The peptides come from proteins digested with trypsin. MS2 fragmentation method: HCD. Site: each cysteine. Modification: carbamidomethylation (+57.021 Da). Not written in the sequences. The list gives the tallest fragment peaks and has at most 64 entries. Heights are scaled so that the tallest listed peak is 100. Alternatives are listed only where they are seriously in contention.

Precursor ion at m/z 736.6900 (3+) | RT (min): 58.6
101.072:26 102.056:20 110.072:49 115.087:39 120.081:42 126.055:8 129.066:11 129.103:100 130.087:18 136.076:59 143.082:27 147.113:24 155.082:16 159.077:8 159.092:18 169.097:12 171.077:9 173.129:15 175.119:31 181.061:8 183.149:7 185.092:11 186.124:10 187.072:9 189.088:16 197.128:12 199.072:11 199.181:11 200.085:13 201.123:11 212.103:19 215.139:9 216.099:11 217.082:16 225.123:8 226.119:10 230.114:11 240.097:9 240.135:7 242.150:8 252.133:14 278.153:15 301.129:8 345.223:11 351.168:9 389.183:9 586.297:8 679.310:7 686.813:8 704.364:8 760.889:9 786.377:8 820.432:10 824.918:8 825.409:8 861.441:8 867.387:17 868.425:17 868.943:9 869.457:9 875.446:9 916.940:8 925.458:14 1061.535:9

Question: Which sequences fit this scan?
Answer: AASENSQDALRVVSTSGEQMK, probability 99%

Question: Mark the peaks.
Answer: 101.072 (immonium Q); 102.056 (immonium E); 115.087 (a2); 129.103 (y1-18); 130.087 (y1-17); 143.082 (b2); 147.113 (y1); 212.103 (b3-18); 230.114 (b3); 278.153 (y2); 389.183 (y3-17); 679.310 (y6); 760.889 (y14(2+)); 824.918 (y15(2+)); 867.387 (y8); 916.940 (y17-17(2+)); 925.458 (y17(2+))

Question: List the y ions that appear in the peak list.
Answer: y1, y2, y6, y8, y14, y15 and y17.